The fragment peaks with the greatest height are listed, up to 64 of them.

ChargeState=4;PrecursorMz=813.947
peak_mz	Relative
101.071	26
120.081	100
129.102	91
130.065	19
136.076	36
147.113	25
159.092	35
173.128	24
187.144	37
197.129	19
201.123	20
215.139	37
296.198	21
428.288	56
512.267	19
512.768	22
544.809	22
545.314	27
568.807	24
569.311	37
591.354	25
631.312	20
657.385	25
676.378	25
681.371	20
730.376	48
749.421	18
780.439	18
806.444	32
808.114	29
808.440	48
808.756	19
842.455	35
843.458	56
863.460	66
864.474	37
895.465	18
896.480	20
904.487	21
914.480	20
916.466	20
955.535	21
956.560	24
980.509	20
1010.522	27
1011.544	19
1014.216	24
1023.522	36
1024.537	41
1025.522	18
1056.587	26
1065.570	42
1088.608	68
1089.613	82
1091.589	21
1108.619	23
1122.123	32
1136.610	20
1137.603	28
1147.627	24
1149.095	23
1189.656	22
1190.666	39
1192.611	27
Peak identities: {"F immonium": 120.08, "y1-H2O": 129.10, "y9": 863.46, "y4": 428.29, "b19++": 1065.57, "a2": 187.14, "b2": 215.14, "b24+++": 864.47, "Y immonium": 136.08, "y8": 806.44, "b20++": 1122.12, "y10": 1010.52, "y22++": 1192.61, "Q immonium": 101.07, "b19-H2O++": 1056.59, "y1": 147.11, "y5": 591.35, "b9": 956.56, "y21++": 1149.10, "b3-H2O": 296.20, "y2-NH3": 201.12, "y27+++": 980.51, "b2-H2O": 197.13, "y7": 749.42}
Suggested sequence: LTVSLLNKSPNVQDLRYMGIFGGSAYPIAK - 0.90
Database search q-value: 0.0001; Protein match: Membrane protein insertase YidC (yidC, B2URJ4); Order taken from the database: L1-T2, S4-K8, P10-G19, P27-A29
Apparently also in the isolation window: RIPADQVDQLLTPIFDREAIK, charge 3, m/z 813.45; its peaks: b6 681.37, b7 780.44, b8 895.47, b9 1023.52, y9 1088.61, b10 1136.61, y10 1189.66

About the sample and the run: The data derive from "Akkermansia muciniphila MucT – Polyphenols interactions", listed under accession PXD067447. Species sampled: Akkermansia muciniphila ATCC BAA-835. Conditions of this sample: strain: MucT (ATCC BAA-835); material: cells; medium: basal medium; treatment: vehicle control; time: 12 h. Digestion was done with trypsin. Instrument = Orbitrap Exploris 480; fragmentation = HCD.